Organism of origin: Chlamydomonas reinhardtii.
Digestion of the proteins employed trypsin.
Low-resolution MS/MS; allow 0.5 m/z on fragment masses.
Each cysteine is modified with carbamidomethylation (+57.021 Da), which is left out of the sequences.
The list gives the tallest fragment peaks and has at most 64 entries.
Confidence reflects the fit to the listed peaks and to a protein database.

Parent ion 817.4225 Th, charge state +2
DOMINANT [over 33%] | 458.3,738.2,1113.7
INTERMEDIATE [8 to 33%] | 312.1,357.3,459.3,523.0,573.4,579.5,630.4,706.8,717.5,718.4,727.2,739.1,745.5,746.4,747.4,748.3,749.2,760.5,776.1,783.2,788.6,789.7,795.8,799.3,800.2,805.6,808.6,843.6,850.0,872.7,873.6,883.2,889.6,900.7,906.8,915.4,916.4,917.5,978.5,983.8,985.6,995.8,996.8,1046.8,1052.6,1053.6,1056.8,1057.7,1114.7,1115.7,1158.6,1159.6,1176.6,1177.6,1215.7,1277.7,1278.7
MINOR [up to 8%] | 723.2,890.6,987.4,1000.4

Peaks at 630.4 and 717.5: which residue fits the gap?
The gap is 87.1, which matches serine (S), residue mass 87.0.

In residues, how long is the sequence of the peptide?
The peptide has 15 residues.

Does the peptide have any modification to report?
No, none.

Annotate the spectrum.
y3 +PLK (357.3); y4 +T (458.3); y6 +TA (630.4); y7 +S (717.5); y8 +A (788.6); y9 +T (889.6); y10 +Y (1052.6); y11 +Y (1215.7); y13^2+ +YL (746.4); b6 (745.5); b11 (1176.6); b12 +T (1277.7); b9-17 (987.4); b11-18 (1158.6); precursor-18^2+ (808.6); y4 13C (459.3); y8 13C (789.7); y9 13C (890.6); y10 13C (1053.6)

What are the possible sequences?
AAYLYYTASTATPLK (confidence 0.99)

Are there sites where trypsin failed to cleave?
No missed cleavages.

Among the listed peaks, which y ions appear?
y3, y4, y6, y7, y8, y9, y10, y11 and y13.

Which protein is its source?
Glycylpeptide N-tetradecanoyltransferase (CHLRE_06g251100v5, A0A2K3DM01), residues 319 to 333.

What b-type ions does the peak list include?
b6, b11 and b12.